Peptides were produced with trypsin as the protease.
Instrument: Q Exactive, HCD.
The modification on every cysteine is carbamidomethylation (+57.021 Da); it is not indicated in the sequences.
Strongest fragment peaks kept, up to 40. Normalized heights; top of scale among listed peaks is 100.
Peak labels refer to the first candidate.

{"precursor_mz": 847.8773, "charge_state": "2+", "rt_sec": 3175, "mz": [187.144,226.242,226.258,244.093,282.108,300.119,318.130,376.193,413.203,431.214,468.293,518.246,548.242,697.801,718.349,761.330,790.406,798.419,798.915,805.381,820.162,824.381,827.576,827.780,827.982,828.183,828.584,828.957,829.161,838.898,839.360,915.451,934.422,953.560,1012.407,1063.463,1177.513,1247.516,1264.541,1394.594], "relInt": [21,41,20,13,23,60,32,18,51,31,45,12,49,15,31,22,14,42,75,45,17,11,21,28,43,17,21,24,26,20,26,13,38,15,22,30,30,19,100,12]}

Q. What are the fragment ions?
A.
- y3 +SNR, 376.193
- y5 +GD, 548.242
- y7 +GL, 718.349
- y8 +S, 805.381
- y9 +E, 934.422
- y10 +E, 1063.463
- y11 +N, 1177.513
- y12 +S, 1264.541
- b3 +[Acetyl]-SST, 318.130
- b4 +L, 431.214
- b5 +S, 518.246
- b7 +NE, 761.330
- y12-NH3, 1247.516
- b3-H2O, 300.119
- b4-H2O, 413.203
- parent-NH3²⁺, 839.360
- int(NE), 244.093

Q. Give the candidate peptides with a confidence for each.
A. [Acetyl]-SSTLSNEESGLGDSNR
Confidence: 99%

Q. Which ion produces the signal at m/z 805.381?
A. m/z 805.381 corresponds to y8, i.e. the last 8 residues (SGLGDSNR), charge 1+.

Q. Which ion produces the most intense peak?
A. Peak at m/z 1264.541, assigned y12: the last 12 residues (SNEESGLGDSNR), charge 1+.

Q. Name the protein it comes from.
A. Clathrin light chain 3 (At3g51890, F4J5M9), residues 2 to 17; it is shared, with other genes numbering 2.

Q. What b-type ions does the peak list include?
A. b3, b4, b5 and b7.